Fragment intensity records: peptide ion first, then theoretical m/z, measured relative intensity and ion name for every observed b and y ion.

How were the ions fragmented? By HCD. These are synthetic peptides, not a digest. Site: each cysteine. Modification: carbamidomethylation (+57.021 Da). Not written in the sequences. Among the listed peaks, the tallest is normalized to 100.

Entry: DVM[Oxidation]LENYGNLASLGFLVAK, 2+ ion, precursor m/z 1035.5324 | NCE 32
<pre>
<147.1128, 9.0> [y1]
<215.1026, 17.0> [b2]
<218.1499, 25.0> [y2]
<317.2183, 19.0> [y3]
<362.1380, 100.0> [b3]
<430.3024, 16.0> [y4]
<475.2221, 22.0> [b4]
<577.3708, 12.0> [y5]
<604.2647, 12.0> [b5]
<634.3923, 37.0> [y6]
<718.3076, 3.0> [b6]
<747.4763, 12.0> [y7]
<834.5084, 30.0> [y8]
<881.3710, 16.0> [b7]
<905.5455, 30.0> [y9]
<1018.6295, 14.0> [y10]
<1132.6725, 12.0> [y11]
<1165.5194, 3.0> [b10]
<1189.6940, 59.0> [y12]
<1352.7573, 24.0> [y13]
<1466.8002, 37.0> [y14]
<1595.8428, 21.0> [y15]
<1708.9269, 7.0> [y16]
</pre>

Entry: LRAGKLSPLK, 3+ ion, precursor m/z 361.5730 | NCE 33
<pre>
<147.1128, 73.0> [y1]
<179.1284, 9.0> [y3 2+]
<222.6445, 3.0> [y4 2+]
<260.1969, 38.0> [y2]
<263.6766, 7.0> [b5 2+]
<270.1924, 22.0> [b2]
<320.2187, 29.0> [b6 2+]
<341.2296, 12.0> [b3]
<343.2340, 5.0> [y6 2+]
<357.2496, 64.0> [y3]
<363.7347, 28.0> [b7 2+]
<398.2510, 45.0> [b4]
<412.2610, 11.0> [b8 2+]
<444.2816, 55.0> [y4]
<468.8031, 3.0> [b9 2+]
<485.3138, 2.0> [y9 2+]
<526.3460, 100.0> [b5]
<557.3657, 10.0> [y5]
<639.4301, 8.0> [b6]
<726.4621, 10.0> [b7]
</pre>

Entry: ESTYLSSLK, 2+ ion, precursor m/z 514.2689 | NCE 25
<pre>
<147.1128, 8.0> [y1]
<217.0819, 7.0> [b2]
<260.1969, 5.0> [y2]
<318.1296, 2.0> [b3]
<347.2289, 16.0> [y3]
<355.7078, 9.0> [y6 2+]
<406.2316, 13.0> [y7 2+]
<434.2609, 100.0> [y4]
<449.7477, 1.0> [y8 2+]
<547.3450, 92.0> [y5]
<710.4083, 37.0> [y6]
<811.4560, 25.0> [y7]
<898.4880, 6.0> [y8]
</pre>

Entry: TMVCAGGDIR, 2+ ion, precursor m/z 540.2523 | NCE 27
<pre>
<175.1190, 3.0> [y1]
<233.0954, 79.0> [b2]
<288.2030, 37.0> [y2]
<332.1638, 19.0> [b3]
<374.6740, 14.0> [y7 2+]
<424.2082, 30.0> [y8 2+]
<460.2514, 3.0> [y4]
<489.7284, 4.0> [y9 2+]
<492.1945, 6.0> [b4]
<517.2729, 34.0> [y5]
<563.2316, 2.0> [b5]
<588.3100, 53.0> [y6]
<748.3406, 100.0> [y7]
<792.3015, 1.0> [b8]
<847.4091, 88.0> [y8]
<978.4495, 2.0> [y9]
</pre>

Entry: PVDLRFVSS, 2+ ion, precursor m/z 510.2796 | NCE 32
<pre>
<106.0499, 7.0> [y1]
<193.0819, 11.0> [y2]
<197.1284, 15.0> [b2]
<291.1739, 5.0> [b5 2+]
<312.1554, 9.0> [b3]
<364.7081, 12.0> [b6 2+]
<414.2423, 7.0> [b7 2+]
<457.7584, 4.0> [b8 2+]
<581.3406, 5.0> [b5]
<595.3198, 7.0> [y5]
<708.4039, 46.0> [y6]
<728.4090, 9.0> [b6]
<823.4308, 100.0> [y7]
<827.4774, 9.0> [b7]
<914.5094, 3.0> [b8]
<922.4993, 44.0> [y8]
</pre>

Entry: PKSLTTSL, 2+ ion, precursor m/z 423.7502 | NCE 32
<pre>
<132.1019, 89.0> [y1]
<219.1339, 100.0> [y2]
<226.1550, 34.0> [b2]
<264.1630, 1.0> [b5 2+]
<313.1870, 19.0> [b3]
<314.6869, 2.0> [b6 2+]
<320.1816, 5.0> [y3]
<358.2029, 3.0> [b7 2+]
<421.2293, 2.0> [y4]
<426.2711, 9.0> [b4]
<527.3188, 13.0> [b5]
<628.3665, 16.0> [b6]
<715.3985, 16.0> [b7]
<749.4404, 9.0> [y7]
</pre>

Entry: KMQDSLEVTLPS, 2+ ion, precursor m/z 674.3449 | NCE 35
<pre>
<203.1026, 100.0> [y2]
<316.1867, 3.0> [y3]
<388.2013, 2.0> [b3]
<416.6971, 1.0> [b7 2+]
<503.2282, 3.0> [b4]
<516.7551, 2.0> [b9 2+]
<590.2603, 2.0> [b5]
<703.3444, 5.0> [b6]
<832.3869, 10.0> [b7]
<931.4553, 4.0> [b8]
<1032.5031, 5.0> [b9]
<1145.5870, 3.0> [b10]
</pre>

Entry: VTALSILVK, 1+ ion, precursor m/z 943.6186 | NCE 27
<pre>
<147.1128, 4.0> [y1]
<201.1234, 2.0> [b2]
<246.1812, 6.0> [y2]
<272.1605, 10.0> [b3]
<359.2653, 60.0> [y3]
<385.2445, 25.0> [b4]
<472.2766, 29.0> [b5]
<472.3493, 25.0> [y4]
<559.3813, 34.0> [y5]
<585.3607, 80.0> [b6]
<672.4655, 16.0> [y6]
<698.4447, 100.0> [b7]
<743.5026, 16.0> [y7]
<797.5131, 47.0> [b8]
<844.5502, 5.0> [y8]
</pre>

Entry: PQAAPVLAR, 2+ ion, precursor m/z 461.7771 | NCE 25
<pre>
<175.1190, 4.0> [y1]
<226.1186, 50.0> [b2]
<246.1561, 2.0> [y2]
<278.1843, 5.0> [y5 2+]
<297.1557, 24.0> [b3]
<359.2401, 3.0> [y3]
<368.1928, 20.0> [b4]
<413.2507, 5.0> [y8 2+]
<458.3085, 1.0> [y4]
<555.3613, 50.0> [y5]
<626.3984, 27.0> [y6]
<697.4355, 100.0> [y7]
<825.4941, 19.0> [y8]
</pre>

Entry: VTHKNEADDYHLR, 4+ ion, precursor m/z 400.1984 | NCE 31
<pre>
<175.1190, 68.0> [y1]
<201.1234, 19.0> [b2]
<213.1346, 81.0> [y3 2+]
<288.2030, 94.0> [y2]
<294.6663, 82.0> [y4 2+]
<352.1797, 29.0> [y5 2+]
<409.6932, 21.0> [y6 2+]
<425.2619, 100.0> [y3]
<445.2118, 18.0> [y7 2+]
<466.5567, 64.0> [y11 3+]
<500.2393, 28.0> [y12 3+]
<588.3253, 62.0> [y4]
<630.8020, 40.0> [y10 2+]
<703.3522, 50.0> [y5]
<818.3792, 57.0> [y6]
<889.4163, 34.0> [y7]
<1018.4589, 14.0> [y8]
<1132.5018, 18.0> [y9]
</pre>

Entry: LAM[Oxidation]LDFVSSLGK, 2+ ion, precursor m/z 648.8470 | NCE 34
<pre>
<147.1128, 42.0> [y1]
<185.1284, 46.0> [b2]
<204.1343, 39.0> [y2]
<317.2183, 33.0> [y3]
<332.1638, 51.0> [b3]
<369.2133, 4.0> [y7 2+]
<404.2504, 30.0> [y4]
<491.2824, 63.0> [y5]
<556.7864, 8.0> [y10 2+]
<590.3508, 40.0> [y6]
<737.4192, 55.0> [y7]
<852.4462, 100.0> [y8]
<965.5302, 88.0> [y9]
<1112.5657, 22.0> [y10]
<1183.6028, 10.0> [y11]
</pre>

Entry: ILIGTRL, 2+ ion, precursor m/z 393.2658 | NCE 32
<pre>
<132.1019, 1.0> [y1]
<227.1754, 16.0> [b2]
<389.2507, 2.0> [y3]
<446.2722, 67.0> [y4]
<559.3562, 100.0> [y5]
<672.4403, 27.0> [y6]
</pre>

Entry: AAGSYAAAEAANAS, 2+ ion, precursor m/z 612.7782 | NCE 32
<pre>
<106.0499, 50.0> [y1]
<143.0815, 100.0> [b2]
<177.0870, 93.0> [y2]
<200.1030, 36.0> [b3]
<287.1350, 39.0> [b4]
<291.1299, 27.0> [y3]
<362.1670, 9.0> [y4]
<433.2041, 15.0> [y5]
<450.1983, 45.0> [b5]
<521.2354, 53.0> [b6]
<592.2725, 59.0> [b7]
<663.3097, 38.0> [b8]
<775.3581, 11.0> [y9]
<792.3522, 77.0> [b9]
<863.3893, 79.0> [b10]
<934.4265, 33.0> [b11]
<1048.4694, 16.0> [b12]
</pre>

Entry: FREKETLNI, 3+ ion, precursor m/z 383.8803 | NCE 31
<pre>
<132.1019, 66.0> [y1]
<246.1448, 6.0> [y2]
<281.1608, 8.0> [b4 2+]
<304.1768, 34.0> [b2]
<345.6821, 28.0> [b5 2+]
<396.2060, 100.0> [b6 2+]
<433.2194, 30.0> [b3]
<452.7480, 19.0> [b7 2+]
<509.7694, 94.0> [b8 2+]
<561.3143, 54.0> [b4]
<690.3569, 59.0> [b5]
<791.4046, 22.0> [b6]
<904.4887, 6.0> [b7]
</pre>